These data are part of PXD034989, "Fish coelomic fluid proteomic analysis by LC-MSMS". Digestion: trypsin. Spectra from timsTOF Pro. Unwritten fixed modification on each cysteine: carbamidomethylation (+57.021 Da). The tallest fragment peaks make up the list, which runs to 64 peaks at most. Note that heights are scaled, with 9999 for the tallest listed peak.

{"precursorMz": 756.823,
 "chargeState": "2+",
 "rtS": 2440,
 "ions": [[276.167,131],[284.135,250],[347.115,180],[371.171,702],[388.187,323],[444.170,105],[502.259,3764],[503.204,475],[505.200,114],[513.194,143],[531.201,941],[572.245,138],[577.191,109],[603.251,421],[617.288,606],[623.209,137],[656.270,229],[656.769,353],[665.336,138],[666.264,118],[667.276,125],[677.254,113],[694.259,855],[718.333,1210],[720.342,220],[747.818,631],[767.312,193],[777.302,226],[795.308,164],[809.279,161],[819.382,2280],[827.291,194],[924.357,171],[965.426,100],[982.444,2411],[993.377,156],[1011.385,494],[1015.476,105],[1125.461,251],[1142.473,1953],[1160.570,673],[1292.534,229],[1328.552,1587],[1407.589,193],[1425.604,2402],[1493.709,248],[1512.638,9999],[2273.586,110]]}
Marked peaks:
276.167 → y2
347.115 → internal-WC
371.171 → b3
388.187 → y3-NH3
444.170 → internal-PWC
502.259 → y4
503.204 → a4
513.194 → b4-H2O
531.201 → b4
617.288 → y5
656.270 → y10-NH3(2+)
656.769 → y10-NH3(2+) M+1
666.264 → a5
694.259 → b5
718.333 → y6
747.818 → prec-H2O(2+)
767.312 → a6
777.302 → b6-H2O
795.308 → b6
819.382 → y7
965.426 → y8-NH3
982.444 → y8
993.377 → b8-H2O
1011.385 → b8
1125.461 → y9-NH3
1142.473 → y9
1328.552 → y10
1407.589 → y11-H2O
1425.604 → y11
1512.638 → prec
Assignment: SPWCYTTDPETR
Match probability: 0.99
Modifications: only the fixed ones; Formula: C65H93N17O23S; Monoisotopic mass: 1511.6351 Da; Bond coverage: 9 of 11; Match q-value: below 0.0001